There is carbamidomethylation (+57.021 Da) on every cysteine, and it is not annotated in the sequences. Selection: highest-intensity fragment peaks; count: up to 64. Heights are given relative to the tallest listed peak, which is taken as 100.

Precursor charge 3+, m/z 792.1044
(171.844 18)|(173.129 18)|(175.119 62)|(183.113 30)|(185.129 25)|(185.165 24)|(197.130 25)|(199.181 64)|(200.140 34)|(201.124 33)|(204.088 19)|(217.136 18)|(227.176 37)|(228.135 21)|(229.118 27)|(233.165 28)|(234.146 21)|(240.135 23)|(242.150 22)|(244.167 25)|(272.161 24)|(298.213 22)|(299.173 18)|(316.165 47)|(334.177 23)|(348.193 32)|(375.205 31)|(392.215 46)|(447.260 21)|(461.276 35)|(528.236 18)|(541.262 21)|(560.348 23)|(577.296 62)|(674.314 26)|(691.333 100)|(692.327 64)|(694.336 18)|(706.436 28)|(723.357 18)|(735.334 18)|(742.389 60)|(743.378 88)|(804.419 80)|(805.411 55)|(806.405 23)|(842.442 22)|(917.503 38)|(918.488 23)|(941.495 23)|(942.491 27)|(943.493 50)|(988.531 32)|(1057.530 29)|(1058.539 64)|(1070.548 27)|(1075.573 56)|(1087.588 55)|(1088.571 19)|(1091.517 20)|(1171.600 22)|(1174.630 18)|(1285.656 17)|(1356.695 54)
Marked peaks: 234.146 -> y2+ +SK, 392.215 -> y4+ +SA, 577.296 -> y6+ +GQ, 691.333 -> y7+ +N, 804.419 -> y8+ +L, 917.503 -> y9+ +L, 988.531 -> y10+ +A, 1075.573 -> y11+ +S, 1174.630 -> y12+ +V, 334.177 -> b3+ +VSF, 447.260 -> b4+ +L, 560.348 -> b5+ +L, 1087.588 -> b11+, 674.314 -> y7-NH3+, 1058.539 -> y11-NH3+, 316.165 -> b3-H2O+, 842.442 -> b9-NH3+, 941.495 -> b10-NH3+, 1070.548 -> b11-NH3+, 228.135 -> int(AGV), 272.161 -> int(SAL), 298.213 -> int(ALL), 348.193 -> int(SFL), 461.276 -> int(SFLL)
Likeliest peptide: VSFLLGNAGVELVSALLNGQSASK
Confidence in the match: confident, 99%
Runners-up: none
Mods: none; Monoisotopic mass: 2373.2904 Da; Error: +0.4 ppm; Matched intensity: 42%; Bond coverage: 13 of 23; Species: Trichuris suis; Precursor neutral mass: 2373.291 Da; Stretches of unproven order: V1-F3, G6-E11, G19-Q20, S21-A22, S23-K24

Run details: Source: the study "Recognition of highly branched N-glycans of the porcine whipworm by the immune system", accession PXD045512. The sample is from Trichuris suis. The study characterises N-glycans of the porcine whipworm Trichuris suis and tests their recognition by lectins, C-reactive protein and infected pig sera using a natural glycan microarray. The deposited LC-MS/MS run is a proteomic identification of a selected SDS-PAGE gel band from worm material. Protein digestion was performed with trypsin. Acquired on Q Exactive.